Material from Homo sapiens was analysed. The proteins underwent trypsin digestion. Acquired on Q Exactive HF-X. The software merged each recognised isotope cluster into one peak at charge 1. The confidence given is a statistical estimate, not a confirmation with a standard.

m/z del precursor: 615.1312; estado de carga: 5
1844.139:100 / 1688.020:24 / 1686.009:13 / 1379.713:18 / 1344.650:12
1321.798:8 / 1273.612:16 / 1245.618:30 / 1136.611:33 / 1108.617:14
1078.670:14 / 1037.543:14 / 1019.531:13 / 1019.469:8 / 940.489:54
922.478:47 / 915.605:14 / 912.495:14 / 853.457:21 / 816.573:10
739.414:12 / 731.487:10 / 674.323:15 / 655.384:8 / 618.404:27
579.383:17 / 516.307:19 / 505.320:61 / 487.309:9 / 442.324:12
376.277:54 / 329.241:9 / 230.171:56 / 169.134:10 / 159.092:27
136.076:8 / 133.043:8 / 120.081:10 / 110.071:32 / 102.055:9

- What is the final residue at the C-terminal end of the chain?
  It is lysine (K).

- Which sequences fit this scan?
  (tmt)-VIHC(cam)NSPVWGADK(tmt)C(cam)EELLEK(tmt)
Probability correct: 99%

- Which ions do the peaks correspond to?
  505.320 y(2), 230.171 tag ion, 376.277 y(1), 940.489 b(6), 922.478 b(6)-H2O, 1136.611 b(8), 110.071 Imm-H, 618.404 y(3), 159.092 Imm-W, 853.457 b(5), 1379.713 b(10), 579.383 b(3), 1108.617 a(8), 1037.543 b(7), 912.495 a(6), 1019.531 b(7)-H2O, 739.414 b(4), 442.324 b(2), 731.487 y(4), 329.241 b(1), 102.055 Imm-E, 487.309 y(2)-H2O, 133.043 Imm-C(cam)